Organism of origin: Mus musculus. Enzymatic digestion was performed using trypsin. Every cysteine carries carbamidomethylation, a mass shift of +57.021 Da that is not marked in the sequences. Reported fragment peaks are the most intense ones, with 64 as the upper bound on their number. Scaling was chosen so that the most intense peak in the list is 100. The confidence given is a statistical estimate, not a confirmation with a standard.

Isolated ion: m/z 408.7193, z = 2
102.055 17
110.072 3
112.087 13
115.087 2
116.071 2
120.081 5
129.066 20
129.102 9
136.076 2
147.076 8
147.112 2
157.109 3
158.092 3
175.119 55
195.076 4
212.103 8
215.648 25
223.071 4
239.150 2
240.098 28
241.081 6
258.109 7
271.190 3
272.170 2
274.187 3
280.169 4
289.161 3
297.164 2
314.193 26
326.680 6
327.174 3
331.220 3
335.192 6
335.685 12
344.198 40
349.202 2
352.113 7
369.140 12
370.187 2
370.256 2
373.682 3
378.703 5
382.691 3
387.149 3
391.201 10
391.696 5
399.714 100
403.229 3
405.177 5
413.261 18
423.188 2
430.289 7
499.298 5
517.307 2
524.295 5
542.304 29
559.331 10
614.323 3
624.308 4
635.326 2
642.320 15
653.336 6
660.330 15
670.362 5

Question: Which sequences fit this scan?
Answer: EAGERVR - 0.98

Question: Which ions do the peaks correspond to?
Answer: 399.714 [p-18^2] | 175.119 [y1] | 344.198 [y6^2] | 542.304 [y4-17] | 240.098 [b3-18] | 129.066 [internal-AG] | 413.261 [y3-17] | 102.055 [a1] | 642.320 [b6] | 112.087 [immonium R-17] | 335.685 [y6-17^2] | 369.140 [b4-18] | 559.331 [y4] | 258.109 [b3] | 430.289 [y3] | 335.192 [y6-18^2] | 670.362 [y6-17] | 280.169 [y4^2] | 624.308 [b6-18] | 158.092 [y1-17] | 274.187 [y2] | 157.109 [y1-18] | 614.323 [a6] | 387.149 [b4]

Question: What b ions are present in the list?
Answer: b3, b4 and b6.